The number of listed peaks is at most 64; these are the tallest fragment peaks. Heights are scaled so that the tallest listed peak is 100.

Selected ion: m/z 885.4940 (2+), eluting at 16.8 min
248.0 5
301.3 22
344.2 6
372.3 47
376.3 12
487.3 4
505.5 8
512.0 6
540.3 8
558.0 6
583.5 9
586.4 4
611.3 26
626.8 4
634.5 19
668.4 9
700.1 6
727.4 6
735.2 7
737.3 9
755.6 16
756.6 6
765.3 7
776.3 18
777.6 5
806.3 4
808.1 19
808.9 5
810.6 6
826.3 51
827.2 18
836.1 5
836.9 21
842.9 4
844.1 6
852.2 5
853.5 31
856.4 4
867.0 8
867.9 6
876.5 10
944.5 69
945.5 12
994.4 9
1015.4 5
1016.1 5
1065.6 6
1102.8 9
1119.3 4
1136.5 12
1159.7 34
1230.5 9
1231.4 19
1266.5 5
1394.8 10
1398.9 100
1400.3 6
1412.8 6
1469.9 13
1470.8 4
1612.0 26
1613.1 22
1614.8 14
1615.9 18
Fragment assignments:
  376.3 y1 +K[+229.1629]
  505.5 y2 +E
  634.5 y3 +E
  776.3 y5 +AA
  944.5 y7 +PA
  1015.4 y8 +A
  1102.8 y9 +S
  1159.7 y10 +G
  1230.5 y11 +A
  1398.9 y13 +PA
  700.1 y13(2+)
  1469.9 y14 +A
  301.3 b1 +[+229.1629]-A
  372.3 b2 +A
  540.3 b4 +PA
  611.3 b5 +A
  668.4 b6 +G
  755.6 b7 +S
  826.3 b8 +A
  994.4 b10 +PA
  1065.6 b11 +A
  1136.5 b12 +A
  1394.8 b14 +EE
  487.3 y2-H2O
  737.3 b7-H2O
  344.2 a2
  583.5 a5
  727.4 a7
  876.5 p-H2O(2+)
  756.6 b7 13C
  827.2 b8 13C
  945.5 y7 13C
  1470.8 y14 13C
Top candidate: [+229.1629]-AAPAAGSAPAAAEEK[+229.1629] (very high, 99%)
Calculated monoisotopic mass: 1768.9725 Da | Matched intensity: 67% | Bond coverage: 12 of 14 | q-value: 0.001 | Order taken from the database: P3-A4, P9-A10

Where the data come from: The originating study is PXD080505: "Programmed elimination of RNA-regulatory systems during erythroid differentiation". The study's record names Homo sapiens and Mus musculus. The sample: material: sorted blood reticulocytes; method: TMT multiplexed, SPS-MS3 with FAIMS; fraction: BPRP fraction 08. The sample was digested using trypsin. Which fragmentation method? CID. Expect fragment mass errors of up to 0.5 m/z.